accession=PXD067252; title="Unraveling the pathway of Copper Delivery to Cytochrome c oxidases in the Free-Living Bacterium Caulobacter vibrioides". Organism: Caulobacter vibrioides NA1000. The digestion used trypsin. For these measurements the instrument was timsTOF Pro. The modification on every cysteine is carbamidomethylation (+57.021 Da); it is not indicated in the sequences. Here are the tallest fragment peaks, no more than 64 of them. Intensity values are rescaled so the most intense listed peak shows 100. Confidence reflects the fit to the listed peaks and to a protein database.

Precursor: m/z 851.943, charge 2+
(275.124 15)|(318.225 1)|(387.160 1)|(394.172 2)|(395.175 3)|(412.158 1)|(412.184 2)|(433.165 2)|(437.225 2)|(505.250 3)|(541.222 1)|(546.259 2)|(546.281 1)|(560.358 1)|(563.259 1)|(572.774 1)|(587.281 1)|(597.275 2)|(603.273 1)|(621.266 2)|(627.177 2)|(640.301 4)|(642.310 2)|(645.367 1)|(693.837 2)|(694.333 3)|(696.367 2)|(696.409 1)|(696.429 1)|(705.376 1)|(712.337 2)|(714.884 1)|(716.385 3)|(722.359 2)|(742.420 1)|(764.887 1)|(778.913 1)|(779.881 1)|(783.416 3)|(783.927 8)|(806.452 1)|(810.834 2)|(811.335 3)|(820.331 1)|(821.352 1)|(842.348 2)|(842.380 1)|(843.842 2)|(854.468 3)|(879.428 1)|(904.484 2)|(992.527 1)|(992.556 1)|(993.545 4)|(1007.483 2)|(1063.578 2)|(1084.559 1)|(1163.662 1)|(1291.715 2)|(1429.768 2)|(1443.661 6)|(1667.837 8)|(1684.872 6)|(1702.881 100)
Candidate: HHHEVAPAQHELGLK
Probability correct: 99%
Modifications: none | Elemental formula: C75H115N25O21 | Bonds covered: 11 of 14 | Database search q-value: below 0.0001 | Residues the ladder does not order: P7-A8, E11-L12, L14-K15
Ion assignments:
275.124 b2
394.172 b3-18
412.184 b3
541.222 b4
563.259 internal-PAQHE
572.774 b10^2+
640.301 b5
693.837 b12^2+
696.409 y6
714.884 y13^2+
722.359 b13^2+
783.416 y14^2+
806.452 y7-18
879.428 b8
992.556 y9
1007.483 b9
1063.578 y10
1291.715 y12
1443.661 b13
1702.881 precursor